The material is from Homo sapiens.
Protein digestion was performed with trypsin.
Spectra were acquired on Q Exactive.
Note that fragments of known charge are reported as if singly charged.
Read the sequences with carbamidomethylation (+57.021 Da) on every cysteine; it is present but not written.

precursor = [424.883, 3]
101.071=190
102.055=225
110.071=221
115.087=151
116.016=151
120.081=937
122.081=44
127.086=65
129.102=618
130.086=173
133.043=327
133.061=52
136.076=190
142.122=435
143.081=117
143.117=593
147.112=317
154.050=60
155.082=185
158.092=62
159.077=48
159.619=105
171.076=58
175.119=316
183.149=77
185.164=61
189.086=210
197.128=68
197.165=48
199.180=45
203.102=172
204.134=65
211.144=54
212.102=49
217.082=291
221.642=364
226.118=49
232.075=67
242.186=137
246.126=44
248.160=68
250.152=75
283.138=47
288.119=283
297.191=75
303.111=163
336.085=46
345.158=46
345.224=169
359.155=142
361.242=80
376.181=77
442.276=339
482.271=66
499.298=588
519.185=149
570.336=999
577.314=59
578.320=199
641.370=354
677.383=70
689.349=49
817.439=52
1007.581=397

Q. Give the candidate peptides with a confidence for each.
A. SEAACLAAGPGIR
Conf.: 99%

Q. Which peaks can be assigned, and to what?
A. 175.119 y1, 345.224 y3, 442.276 y4, 221.642 y4++, 499.298 y5, 250.152 y5++, 570.336 y6, 641.370 y7, 217.082 b2, 288.119 b3, 359.155 b4, 519.185 b5, 158.092 y1-NH3, 482.271 y5-NH3, 189.086 a2, 212.102 GPG internal, 226.118 AGP internal, 283.138 AGPG internal, 303.111 AAC internal, 345.158 ACL internal, 102.055 immonium E, 133.043 immonium C(cam)

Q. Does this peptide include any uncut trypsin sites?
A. None.